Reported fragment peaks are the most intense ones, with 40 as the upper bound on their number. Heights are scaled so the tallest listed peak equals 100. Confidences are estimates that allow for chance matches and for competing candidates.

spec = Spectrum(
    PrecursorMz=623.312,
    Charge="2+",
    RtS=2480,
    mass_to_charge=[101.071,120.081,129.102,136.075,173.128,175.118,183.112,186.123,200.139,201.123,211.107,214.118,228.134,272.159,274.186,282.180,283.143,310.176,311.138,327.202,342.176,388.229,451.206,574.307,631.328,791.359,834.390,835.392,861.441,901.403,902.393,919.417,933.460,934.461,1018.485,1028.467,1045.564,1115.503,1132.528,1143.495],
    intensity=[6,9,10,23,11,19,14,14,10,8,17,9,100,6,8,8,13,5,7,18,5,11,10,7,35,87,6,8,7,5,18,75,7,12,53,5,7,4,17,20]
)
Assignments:
175.118 → y1 +R
274.186 → y2 +V
388.229 → y3 +N
574.307 → y4 +W
631.328 → y5 +G
791.359 → y6 +C[+57.0215]
919.417 → y7 +Q
1018.485 → y8 +V
1132.528 → y9 +N
228.134 → b2 +IN
327.202 → b3 +V
902.393 → y7-17
1115.503 → y9-17
211.107 → b2-17
310.176 → b3-17
200.139 → a2
186.123 → internal NV-28
214.118 → internal NV
342.176 → internal NVQ
101.071 → Q immonium
Plausible peptides:
1) INVQC[+57.0215]GWNVR (confidence 99%)
PTMs: carbamidomethylation on C5 | Calculated monoisotopic mass: 1244.6084 Da | Matched intensity: 72% | Backbone bonds with an ion: 9 of 9 | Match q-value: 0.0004 | Protein match: Tetraspanin (LOC116305016, A0A6P8IUG2) | Residues: 189-198 | Order not shown by the fragments: none

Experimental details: The sample was sourced from Actinia fragacea. Sample details: material: nematocysts; extract: SDT buffer protein extract, trypsin digest. Proteolysis: trypsin. The mass spectrometer used for acquisition was Q Exactive HF.